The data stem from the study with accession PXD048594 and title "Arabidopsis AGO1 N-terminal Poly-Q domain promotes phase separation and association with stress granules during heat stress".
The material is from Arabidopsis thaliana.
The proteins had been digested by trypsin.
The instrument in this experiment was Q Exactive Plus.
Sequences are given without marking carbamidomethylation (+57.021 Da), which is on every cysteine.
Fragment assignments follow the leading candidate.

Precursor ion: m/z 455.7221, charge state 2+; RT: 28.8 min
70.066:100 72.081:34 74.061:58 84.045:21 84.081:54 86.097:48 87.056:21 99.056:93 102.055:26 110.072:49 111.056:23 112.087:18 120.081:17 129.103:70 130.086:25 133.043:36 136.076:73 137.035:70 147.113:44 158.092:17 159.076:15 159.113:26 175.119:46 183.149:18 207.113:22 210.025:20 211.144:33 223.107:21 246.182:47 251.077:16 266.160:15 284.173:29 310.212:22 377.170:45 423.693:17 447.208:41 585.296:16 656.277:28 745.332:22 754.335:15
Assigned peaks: 175.119 = y1; 754.335 = y6; 158.092 = y1-NH3; 447.208 = precursor-NH3^2+; 84.045 = imm(E-H2O); 102.055 = imm(E); 112.087 = imm(R-NH3); 120.081 = imm(F)
Candidate peptides:
  REESFSR (confidence 0.90)
Elemental formula: C37H59N13O14 | Theoretical neutral mass: 909.4304 Da | Matched intensity: 14% | Bonds covered: 2 of 6 | Order not fixed by the main ion series: E2-S6